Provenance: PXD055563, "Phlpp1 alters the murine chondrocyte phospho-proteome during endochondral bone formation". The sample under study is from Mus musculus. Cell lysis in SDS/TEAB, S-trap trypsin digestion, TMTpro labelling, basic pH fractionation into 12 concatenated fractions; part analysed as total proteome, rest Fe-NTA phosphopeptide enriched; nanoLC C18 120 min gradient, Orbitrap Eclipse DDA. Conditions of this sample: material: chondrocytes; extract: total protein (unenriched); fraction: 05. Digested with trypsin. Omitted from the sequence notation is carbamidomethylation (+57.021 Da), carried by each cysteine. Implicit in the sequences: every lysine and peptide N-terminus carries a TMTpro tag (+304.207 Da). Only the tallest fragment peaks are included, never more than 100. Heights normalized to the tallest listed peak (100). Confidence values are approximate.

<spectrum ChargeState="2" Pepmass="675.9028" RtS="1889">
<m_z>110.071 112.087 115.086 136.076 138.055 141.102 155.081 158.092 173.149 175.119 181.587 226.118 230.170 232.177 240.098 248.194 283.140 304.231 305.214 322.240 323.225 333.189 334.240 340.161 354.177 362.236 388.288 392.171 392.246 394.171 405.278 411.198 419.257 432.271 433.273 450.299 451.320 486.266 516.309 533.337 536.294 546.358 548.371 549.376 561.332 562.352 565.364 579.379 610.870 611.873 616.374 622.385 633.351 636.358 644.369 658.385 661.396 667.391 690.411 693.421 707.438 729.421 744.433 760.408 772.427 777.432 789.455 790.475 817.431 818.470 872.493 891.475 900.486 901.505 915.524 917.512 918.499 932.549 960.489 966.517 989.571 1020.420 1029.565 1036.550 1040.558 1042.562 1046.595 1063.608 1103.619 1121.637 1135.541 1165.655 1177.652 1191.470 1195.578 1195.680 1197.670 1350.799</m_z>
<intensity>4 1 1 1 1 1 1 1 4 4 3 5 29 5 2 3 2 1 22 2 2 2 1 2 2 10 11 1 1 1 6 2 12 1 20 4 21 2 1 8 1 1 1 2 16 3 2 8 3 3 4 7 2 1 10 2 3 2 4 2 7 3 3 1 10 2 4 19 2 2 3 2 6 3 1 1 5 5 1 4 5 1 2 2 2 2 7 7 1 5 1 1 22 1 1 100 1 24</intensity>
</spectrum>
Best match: GGPQQQK, probability 99%
Modified residues: only the fixed ones; Chemical formula: C46[13C]14H101N13[15N]4O17; Calculated mass: 1349.7912 Da; Bonds covered: 6 of 6; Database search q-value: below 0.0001; From protein: U6 snRNA-associated Sm-like protein LSm4 (Lsm4, Q9CY46); Organism: Mus musculus; Measured neutral mass: 1349.791 Da
Identified fragments:
  305.214 tag ion
  334.240 a1
  362.236 b1
  419.257 b2
  451.320 y1
  516.309 b3
  562.352 y2-NH3
  579.379 y2
  616.374 a4
  644.369 b4
  667.391 parent-NH3++
  690.411 y3-NH3
  707.438 y3
  744.433 a5
  772.427 b5
  818.470 y4-NH3
  872.493 a6
  900.486 b6
  915.524 y5-NH3
  932.549 y5
  989.571 y6
  1350.799 parent